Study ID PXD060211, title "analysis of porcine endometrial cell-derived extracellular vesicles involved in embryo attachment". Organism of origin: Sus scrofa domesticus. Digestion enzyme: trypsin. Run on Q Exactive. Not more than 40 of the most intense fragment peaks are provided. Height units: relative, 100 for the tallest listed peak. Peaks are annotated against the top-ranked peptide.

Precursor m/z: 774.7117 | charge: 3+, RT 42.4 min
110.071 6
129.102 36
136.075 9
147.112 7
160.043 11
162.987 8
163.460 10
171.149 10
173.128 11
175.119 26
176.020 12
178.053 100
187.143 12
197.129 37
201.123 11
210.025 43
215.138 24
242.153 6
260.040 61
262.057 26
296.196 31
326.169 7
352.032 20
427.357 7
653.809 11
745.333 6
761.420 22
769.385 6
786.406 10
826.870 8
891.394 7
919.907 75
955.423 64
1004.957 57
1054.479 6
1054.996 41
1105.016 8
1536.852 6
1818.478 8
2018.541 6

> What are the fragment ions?
136.075 -> Y immonium; 173.128 -> int TV-CO; 175.119 -> y1; 187.143 -> a2; 197.129 -> b2-H2O; 201.123 -> int TV; 215.138 -> b2; 296.196 -> b3-H2O; 745.333 -> y12(2+); 769.385 -> y6-NH3; 826.870 -> y13(2+); 891.394 -> y14(2+); 919.907 -> y15(2+); 955.423 -> y16(2+); 1004.957 -> y17(2+); 1054.479 -> y18(2+); 1105.016 -> y19(2+)

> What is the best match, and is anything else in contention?
  ITVVAGEYNTEETEPTEQRR, near certain

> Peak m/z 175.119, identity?
At m/z 175.119: y1, corresponding to the last residue (R), charge 1+.

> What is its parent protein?
Coagulation factor IX (F9, P16293), residues 231 to 250.

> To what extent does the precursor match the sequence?
The calculated m/z comes out at 774.7118, for an error of -0.1 ppm.

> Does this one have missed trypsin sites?
Total missed: 1 (after R19).